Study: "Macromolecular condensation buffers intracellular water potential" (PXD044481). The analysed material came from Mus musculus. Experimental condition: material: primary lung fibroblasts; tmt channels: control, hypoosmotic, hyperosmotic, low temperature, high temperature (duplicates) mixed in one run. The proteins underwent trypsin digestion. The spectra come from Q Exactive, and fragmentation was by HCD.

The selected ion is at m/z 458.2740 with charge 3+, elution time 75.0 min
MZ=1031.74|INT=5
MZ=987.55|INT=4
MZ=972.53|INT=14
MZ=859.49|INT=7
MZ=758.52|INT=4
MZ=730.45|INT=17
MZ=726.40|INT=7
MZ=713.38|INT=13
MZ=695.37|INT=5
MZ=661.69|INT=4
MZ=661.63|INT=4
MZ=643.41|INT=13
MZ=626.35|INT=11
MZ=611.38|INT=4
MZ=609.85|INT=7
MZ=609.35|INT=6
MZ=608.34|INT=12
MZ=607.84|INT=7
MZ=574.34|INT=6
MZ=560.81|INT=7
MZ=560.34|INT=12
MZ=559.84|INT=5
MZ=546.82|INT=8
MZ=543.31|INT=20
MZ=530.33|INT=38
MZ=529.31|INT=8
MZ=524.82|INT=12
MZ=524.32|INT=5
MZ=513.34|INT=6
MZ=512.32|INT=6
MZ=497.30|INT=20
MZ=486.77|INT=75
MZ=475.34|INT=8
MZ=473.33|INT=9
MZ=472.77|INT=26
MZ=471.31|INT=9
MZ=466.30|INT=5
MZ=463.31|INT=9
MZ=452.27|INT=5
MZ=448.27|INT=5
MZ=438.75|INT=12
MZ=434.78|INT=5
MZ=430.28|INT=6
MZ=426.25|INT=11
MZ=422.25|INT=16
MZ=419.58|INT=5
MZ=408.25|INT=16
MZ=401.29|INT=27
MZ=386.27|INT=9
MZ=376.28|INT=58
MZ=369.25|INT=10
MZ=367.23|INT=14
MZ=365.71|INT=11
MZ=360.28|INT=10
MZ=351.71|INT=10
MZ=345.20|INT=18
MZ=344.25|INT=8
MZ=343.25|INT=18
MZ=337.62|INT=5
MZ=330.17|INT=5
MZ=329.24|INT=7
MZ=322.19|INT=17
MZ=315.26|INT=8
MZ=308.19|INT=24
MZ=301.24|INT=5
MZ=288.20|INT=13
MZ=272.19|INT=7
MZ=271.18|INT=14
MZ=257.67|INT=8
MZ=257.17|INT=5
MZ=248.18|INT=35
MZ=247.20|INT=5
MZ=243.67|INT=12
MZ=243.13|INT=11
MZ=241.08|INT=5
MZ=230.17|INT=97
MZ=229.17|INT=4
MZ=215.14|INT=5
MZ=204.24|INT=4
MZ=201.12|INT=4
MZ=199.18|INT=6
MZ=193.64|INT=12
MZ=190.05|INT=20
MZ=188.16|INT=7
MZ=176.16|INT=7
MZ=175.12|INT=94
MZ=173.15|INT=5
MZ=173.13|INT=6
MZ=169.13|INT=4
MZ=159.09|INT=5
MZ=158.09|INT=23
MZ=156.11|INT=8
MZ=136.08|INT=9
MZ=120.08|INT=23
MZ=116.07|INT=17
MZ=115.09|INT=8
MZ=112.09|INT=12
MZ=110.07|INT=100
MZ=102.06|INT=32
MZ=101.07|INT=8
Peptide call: (+229.16)-RQESLELIR (99%)
Modified residues: a TMT 6/10/11-plex tag on the N-terminus
Formula: C56[13C]4H106N17[15N]O18
Theoretical neutral mass: 1371.8037 Da
Precursor mass error: -2.6 ppm
Intensity explained: 45%
Bond coverage: 8 of 8
Source protein: Complement C3 (C3, Q2UVX4)
Organism: Bos taurus
Peak labels: cleaved tag 230.17, y1+ 175.12, b6++ 486.77, y4+ 530.33, E immonium 102.06, y3+ 401.29, y1-NH3+ 158.09, b7++ 543.31, b2-NH3+ 497.30, y6+ 730.45, b3++ 322.19, b5++ 422.25, y2-NH3+ 271.18, b6+ 972.53, y5+ 643.41, b4-NH3+ 713.38, y2+ 288.20, R-NH3 immonium 112.09, b1++ 193.64, b4++ 365.71, b3-NH3+ 626.35, b1+ 386.27, Q immonium 101.07, b2++ 257.67, y7+ 859.49, y4-H2O+ 512.32, int ESL 330.17, p-H2O+++ 452.27, y8+ 987.55